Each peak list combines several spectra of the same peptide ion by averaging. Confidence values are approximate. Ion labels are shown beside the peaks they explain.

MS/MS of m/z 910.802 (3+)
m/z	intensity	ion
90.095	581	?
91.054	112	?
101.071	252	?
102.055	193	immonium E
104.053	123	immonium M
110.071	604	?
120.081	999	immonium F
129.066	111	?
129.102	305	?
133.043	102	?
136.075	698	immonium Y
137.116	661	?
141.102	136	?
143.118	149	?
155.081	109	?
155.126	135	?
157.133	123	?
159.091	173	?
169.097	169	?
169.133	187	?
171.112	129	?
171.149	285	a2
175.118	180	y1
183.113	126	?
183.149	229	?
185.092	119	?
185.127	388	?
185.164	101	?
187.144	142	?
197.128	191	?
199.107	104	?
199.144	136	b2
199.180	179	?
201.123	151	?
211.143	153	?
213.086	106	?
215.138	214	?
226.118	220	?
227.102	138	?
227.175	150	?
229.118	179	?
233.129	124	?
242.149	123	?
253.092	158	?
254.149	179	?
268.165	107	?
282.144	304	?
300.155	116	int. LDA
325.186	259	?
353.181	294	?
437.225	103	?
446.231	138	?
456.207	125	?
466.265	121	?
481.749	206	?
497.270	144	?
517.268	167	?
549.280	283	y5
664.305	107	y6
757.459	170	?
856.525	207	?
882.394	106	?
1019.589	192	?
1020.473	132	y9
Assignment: VVYGATFRFDKEALINELDAMTAR
Confidence in the match: 60%
Next best: something else (prob. 40%)

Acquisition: Taxon: Escherichia coli. Precursor fragmentation: HCD.